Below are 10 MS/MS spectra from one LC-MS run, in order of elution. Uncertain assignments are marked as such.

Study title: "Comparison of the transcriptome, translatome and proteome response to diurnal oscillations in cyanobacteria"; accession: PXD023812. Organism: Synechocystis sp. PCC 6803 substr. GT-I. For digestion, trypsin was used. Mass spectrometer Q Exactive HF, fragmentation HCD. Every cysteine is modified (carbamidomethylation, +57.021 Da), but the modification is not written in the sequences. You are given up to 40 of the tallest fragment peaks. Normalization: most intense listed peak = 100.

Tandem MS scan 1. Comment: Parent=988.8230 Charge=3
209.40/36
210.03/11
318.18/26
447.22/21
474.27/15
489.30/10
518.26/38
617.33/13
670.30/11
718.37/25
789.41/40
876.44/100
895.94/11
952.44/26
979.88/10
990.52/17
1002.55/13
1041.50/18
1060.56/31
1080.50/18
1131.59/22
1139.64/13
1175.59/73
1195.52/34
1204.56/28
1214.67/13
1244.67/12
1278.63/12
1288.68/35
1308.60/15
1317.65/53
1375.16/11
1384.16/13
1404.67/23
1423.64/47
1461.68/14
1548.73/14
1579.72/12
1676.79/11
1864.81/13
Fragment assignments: 318.18 y3, 447.22 y4, 518.26 y5, 617.33 y6, 718.37 y7, 789.41 y8, 876.44 y9, 1060.56 y11, 1175.59 y12, 1288.68 y13, 1041.50 b10, 1204.56 b11, 1317.65 b12, 1404.67 b13, 1461.68 b14, 1548.73 b15, 1676.79 b16, 1375.16 y27-NH3²⁺
Leading candidate: VVS[Formyl]QADARGEYLSGSQLDALSATVAEGNK (moderate, 70%)

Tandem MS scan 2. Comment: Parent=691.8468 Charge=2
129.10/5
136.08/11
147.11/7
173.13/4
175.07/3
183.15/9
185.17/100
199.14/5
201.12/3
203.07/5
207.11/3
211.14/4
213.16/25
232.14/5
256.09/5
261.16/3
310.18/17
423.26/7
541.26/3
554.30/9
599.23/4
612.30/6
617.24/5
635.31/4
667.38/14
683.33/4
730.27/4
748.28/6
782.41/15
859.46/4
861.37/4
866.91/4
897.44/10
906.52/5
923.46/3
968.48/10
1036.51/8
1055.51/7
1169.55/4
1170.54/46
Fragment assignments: 147.11 y1, 310.18 y2, 423.26 y3, 554.30 y4, 667.38 y5, 782.41 y6, 897.44 y7, 968.48 y8, 1055.51 y9, 1170.54 y10, 635.31 y11²⁺, 213.16 b2, 129.10 y1-H2O, 185.17 a2, 683.33 prec-NH3²⁺, 175.07 N[Deamidated]S-CO internal, 203.07 N[Deamidated]S internal, 136.08 immonium Y
Leading candidate: LVN[Deamidated]SADN[Deamidated]LMIYK (very high, 99%)
Molecular formula: C61H99N13O21S; Protein's organism: Synechocystis sp.

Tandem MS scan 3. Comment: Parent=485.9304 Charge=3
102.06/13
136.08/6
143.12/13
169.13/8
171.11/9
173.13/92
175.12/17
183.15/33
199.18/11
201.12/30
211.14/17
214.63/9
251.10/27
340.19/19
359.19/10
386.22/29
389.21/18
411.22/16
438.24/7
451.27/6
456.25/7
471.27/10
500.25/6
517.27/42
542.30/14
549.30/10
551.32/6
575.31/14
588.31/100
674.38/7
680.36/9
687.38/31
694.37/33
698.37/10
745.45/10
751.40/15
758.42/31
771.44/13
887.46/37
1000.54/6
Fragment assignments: 175.12 y1, 389.21 y3, 517.27 y4, 588.31 y5, 687.38 y6, 758.42 y7, 887.46 y8, 1000.54 y9, 549.30 y10²⁺, 201.12 b2, 359.19 b4, 456.25 b5, 698.37 b7, 500.25 y4-NH3, 438.24 b5-H2O, 551.32 b6-H2O, 680.36 b7-H2O, 751.40 b8-H2O, 173.13 a2, 143.12 LG-CO internal, 171.11 LG internal, 183.15 PI-CO internal, 211.14 PI internal, 340.19 PIE internal, 411.22 PIEA internal, 102.06 immonium E
Leading candidate: SLGTPIEAVAQS[Formyl]VR (high, 90%)
Molecular formula: C62H106N18O22; Protein's organism: Synechocystis sp.

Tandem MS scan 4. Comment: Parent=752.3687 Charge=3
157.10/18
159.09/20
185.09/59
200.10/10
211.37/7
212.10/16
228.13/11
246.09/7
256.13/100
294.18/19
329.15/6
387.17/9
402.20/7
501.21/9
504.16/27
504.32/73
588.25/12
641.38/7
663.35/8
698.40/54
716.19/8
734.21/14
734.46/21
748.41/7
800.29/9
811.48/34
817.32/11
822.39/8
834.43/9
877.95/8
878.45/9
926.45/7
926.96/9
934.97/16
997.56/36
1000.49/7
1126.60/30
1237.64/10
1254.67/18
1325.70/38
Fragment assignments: 294.18 y2, 504.32 y4, 641.38 y5, 698.40 y6, 811.48 y7, 997.56 y8, 1126.60 y9, 1254.67 y10, 1325.70 y11, 663.35 y11²⁺, 748.41 y13²⁺, 834.43 y15²⁺, 877.95 y16²⁺, 934.97 y17²⁺, 1000.49 y18²⁺, 185.09 b2, 256.13 b3, 387.17 b4, 501.21 b5, 588.25 b6, 817.32 b9, 1237.64 y10-NH3, 926.45 y17-NH3²⁺, 800.29 b9-NH3, 157.10 a2, 228.13 a3, 200.10 AQ internal, 246.09 MN internal, 329.15 AQE internal, 159.09 immonium W, 878.45 y16²⁺ M+1, 926.96 y17-NH3²⁺ M+1
Leading candidate: [Delta:H(2)C(2)]-TGAMNSGDGIAQEWIGHPIFK (high, 85%)
Protein's organism: Synechocystis sp.

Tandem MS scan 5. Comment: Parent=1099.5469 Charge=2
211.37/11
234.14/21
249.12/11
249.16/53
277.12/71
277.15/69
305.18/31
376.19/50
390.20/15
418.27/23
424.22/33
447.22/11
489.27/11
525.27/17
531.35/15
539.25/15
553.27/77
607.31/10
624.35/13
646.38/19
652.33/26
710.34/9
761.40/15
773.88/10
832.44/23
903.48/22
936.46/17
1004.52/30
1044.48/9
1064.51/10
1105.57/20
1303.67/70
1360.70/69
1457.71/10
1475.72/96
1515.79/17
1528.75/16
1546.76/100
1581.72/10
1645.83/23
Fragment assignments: 234.14 y2, 305.18 y3, 418.27 y4, 531.35 y5, 646.38 y6, 761.40 y7, 832.44 y8, 903.48 y9, 1004.52 y10, 1105.57 y11, 1303.67 y13, 1360.70 y14, 1475.72 y15, 1546.76 y16, 773.88 y16²⁺, 1645.83 y17, 277.15 b2, 424.22 b3, 553.27 b4, 652.33 b5, 1457.71 y15-H2O, 1528.75 y16-H2O, 249.16 a2, 525.27 a4, 249.12 FE-CO internal, 277.12 FE internal, 376.19 FEV internal, 390.20 IFE internal, 447.22 FEVA internal, 489.27 IFEV internal
Leading candidate: YIFEVAN[Deamidated]GPTTTAADDILASK (very high, 99%)
Molecular formula: C98H152N22O35; Protein's organism: Synechocystis sp.

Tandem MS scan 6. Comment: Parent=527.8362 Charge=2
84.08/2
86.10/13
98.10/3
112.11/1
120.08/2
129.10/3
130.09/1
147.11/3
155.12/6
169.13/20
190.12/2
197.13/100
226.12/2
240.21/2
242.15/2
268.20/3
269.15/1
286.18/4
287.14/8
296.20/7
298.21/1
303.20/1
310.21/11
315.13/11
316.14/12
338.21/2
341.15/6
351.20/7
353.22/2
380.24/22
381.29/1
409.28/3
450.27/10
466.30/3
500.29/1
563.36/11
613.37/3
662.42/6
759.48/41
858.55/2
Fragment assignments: 147.11 y1, 351.20 y3, 450.27 y4, 563.36 y5, 662.42 y6, 759.48 y7, 380.24 y7²⁺, 858.55 y8, 197.13 b2, 296.20 b3, 129.10 y1-H2O, 130.09 y1-NH3, 112.11 a1, 169.13 a2, 268.20 a3, 310.21 PVI internal, 353.22 GVPV internal, 409.28 VPVI internal, 466.30 PVIVG internal, 613.37 PVIVGF internal, 84.08 immonium K-NH3, 86.10 immonium L/I, 120.08 immonium F
Leading candidate: [Delta:H(2)C(2)]-LGVPVIVGFK (high, 85%)
Protein's organism: Synechocystis sp.

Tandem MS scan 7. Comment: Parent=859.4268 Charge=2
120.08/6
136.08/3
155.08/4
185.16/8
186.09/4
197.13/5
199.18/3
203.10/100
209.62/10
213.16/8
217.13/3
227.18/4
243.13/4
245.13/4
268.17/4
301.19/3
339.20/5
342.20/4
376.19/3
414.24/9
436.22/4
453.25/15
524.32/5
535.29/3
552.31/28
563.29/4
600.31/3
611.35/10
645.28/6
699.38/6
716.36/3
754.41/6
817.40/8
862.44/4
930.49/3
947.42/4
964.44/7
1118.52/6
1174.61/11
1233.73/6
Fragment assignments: 203.10 y2, 754.41 y8, 213.16 b2, 342.20 b3, 964.44 b8, 1118.52 b10, 947.42 b8-NH3, 185.16 a2, 155.08 PG internal, 186.09 AN internal, 197.13 VP internal, 217.13 FP-CO internal, 245.13 FP internal, 268.17 PGL internal, 339.20 PGLA internal, 453.25 PGLAN internal, 552.31 PGLANV internal, 120.08 immonium F
Leading candidate: LVETNMEFPGLANVPS (moderate, 80%)

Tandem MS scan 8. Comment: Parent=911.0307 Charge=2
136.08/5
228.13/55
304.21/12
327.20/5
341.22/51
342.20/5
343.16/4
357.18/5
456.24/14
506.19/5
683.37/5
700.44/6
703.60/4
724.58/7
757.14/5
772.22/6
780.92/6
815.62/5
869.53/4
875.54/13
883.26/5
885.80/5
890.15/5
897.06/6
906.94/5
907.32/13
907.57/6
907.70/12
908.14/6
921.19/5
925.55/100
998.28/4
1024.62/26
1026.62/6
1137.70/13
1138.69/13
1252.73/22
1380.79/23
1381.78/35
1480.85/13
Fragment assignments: 925.55 y8, 1024.62 y9, 1137.70 y10, 1252.73 y11, 1381.78 y12, 1480.85 y13, 228.13 b2, 341.22 b3, 327.20 NLV internal, 342.20 LVQ[Deamidated] internal, 357.18 EQV internal, 456.24 NLVQ[Deamidated] internal
Leading candidate: INLVQ[Deamidated]DLVPILEQVAR (low, 60%) or INLVQDLVPILEQVAR with an M+1 precursor (very low, 25%)
Deamidation and a 13C precursor both add about 1 Da.
Protein's organism: Synechocystis sp.

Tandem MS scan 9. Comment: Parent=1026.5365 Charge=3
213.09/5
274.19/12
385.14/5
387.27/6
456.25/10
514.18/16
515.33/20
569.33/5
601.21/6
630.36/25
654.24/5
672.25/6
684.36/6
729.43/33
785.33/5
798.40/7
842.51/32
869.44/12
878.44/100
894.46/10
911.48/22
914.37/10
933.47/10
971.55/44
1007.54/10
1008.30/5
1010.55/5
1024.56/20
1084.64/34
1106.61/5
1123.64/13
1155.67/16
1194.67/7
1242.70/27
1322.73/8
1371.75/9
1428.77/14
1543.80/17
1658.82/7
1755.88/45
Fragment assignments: 274.19 y2, 387.27 y3, 515.33 y4, 630.36 y5, 729.43 y6, 842.51 y7, 971.55 y8, 1084.64 y9, 1155.67 y10, 1242.70 y11, 1371.75 y12, 1428.77 y13, 1543.80 y14, 1658.82 y15, 1755.88 y16, 878.44 y16²⁺, 456.25 b5, 569.33 b6, 684.36 b7, 798.40 b8, 911.48 b9, 1024.56 b10, 1123.64 b11, 1194.67 b12, 1322.73 b13, 869.44 y16-H2O²⁺, 933.47 y17-H2O²⁺, 894.46 b9-NH3, 1007.54 b10-NH3, 1106.61 b11-NH3, 213.09 PD internal, 385.14 PDN[Deamidated]G internal, 514.18 PDN[Deamidated]GE internal, 601.21 PDN[Deamidated]GES internal
Leading candidate: ALGVDIDNLLVAQPDN[Deamidated]GESALEIVDQLVR (high, 90%)
Molecular formula: C133H221N35O48; Protein's organism: Synechocystis sp.

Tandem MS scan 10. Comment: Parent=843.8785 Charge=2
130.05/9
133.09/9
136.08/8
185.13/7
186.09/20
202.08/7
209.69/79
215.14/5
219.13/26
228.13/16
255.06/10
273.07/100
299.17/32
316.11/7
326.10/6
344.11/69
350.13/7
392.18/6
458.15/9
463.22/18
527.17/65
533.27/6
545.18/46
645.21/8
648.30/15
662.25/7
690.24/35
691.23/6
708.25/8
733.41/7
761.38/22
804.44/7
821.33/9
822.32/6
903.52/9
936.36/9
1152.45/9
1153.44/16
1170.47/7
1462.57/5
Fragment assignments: 219.13 y2, 273.07 b2, 344.11 b3, 458.15 b4, 545.18 b5, 708.25 b6, 821.33 b7, 936.36 b8, 1170.47 b10, 255.06 b2-H2O, 326.10 b3-H2O, 527.17 b5-H2O, 690.24 b6-H2O, 691.23 b6-NH3, 1152.45 b10-H2O, 1153.44 b10-NH3, 316.11 a3, 185.13 AI internal, 186.09 AN internal, 202.08 NS internal, 228.13 IN internal, 299.17 AIN internal, 350.13 DYA internal, 392.18 YLD internal, 463.22 LDYA internal, 136.08 immonium Y
Leading candidate: [Formyl]-DEANSYLDYAINALS (high, 90%)
Molecular formula: C73H107N17O29; Protein's organism: Synechocystis sp.